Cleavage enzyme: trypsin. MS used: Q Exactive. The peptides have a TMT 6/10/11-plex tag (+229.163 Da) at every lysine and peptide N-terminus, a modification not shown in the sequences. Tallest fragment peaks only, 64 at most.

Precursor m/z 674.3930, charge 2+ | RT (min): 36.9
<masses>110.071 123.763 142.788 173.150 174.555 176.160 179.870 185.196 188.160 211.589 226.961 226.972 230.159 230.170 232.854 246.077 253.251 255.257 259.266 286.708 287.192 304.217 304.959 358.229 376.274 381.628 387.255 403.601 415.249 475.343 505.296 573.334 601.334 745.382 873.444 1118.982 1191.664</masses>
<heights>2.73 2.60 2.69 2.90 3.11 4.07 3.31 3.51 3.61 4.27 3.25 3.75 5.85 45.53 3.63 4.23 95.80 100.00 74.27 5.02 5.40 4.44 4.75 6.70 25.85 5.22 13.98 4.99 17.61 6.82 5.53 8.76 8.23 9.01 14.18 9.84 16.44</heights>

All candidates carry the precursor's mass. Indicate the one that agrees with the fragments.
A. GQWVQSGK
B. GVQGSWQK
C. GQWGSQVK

Answer: C
Count the b and y ions that match: 4 for A, 2 for B and 7 for C.

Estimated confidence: very strong
Peak annotations:
mz,ion
230.170,tag ion
287.192,b1
376.274,y1
387.255,a2
415.249,b2
475.343,y2
573.334,a3
601.334,b3
745.382,b5
873.444,b6